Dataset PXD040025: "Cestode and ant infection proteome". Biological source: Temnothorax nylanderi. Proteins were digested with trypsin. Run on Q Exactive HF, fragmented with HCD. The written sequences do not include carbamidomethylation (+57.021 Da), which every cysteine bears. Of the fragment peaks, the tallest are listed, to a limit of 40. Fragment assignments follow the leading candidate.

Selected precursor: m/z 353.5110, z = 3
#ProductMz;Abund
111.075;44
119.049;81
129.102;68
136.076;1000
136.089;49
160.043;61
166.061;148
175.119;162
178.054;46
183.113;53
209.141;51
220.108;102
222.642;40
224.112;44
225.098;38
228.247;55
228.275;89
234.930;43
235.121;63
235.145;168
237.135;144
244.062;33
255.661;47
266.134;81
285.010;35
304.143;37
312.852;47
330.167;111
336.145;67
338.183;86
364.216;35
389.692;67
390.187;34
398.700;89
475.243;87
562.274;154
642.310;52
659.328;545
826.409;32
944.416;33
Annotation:
175.119,y(1)
338.183,y(2)
475.243,y(3)
562.274,y(4)
659.328,y(5)
330.167,y(5)++
398.700,y(6)++
266.134,y(6)+++
389.692,y(6)-H2O++
390.187,y(6)-NH3++
235.145,a(2)
209.141,internal VH-CO
225.098,internal SH
235.121,internal HP
237.135,internal VH
136.076,imm Y
First choice: YVHPSHYR - 99%
Modified residues: none | Elemental formula: C49H67N15O12 | Monoisotopic mass: 1057.5094 Da | Intensity explained: 68% | Backbone bonds with an ion: 6 of 7 | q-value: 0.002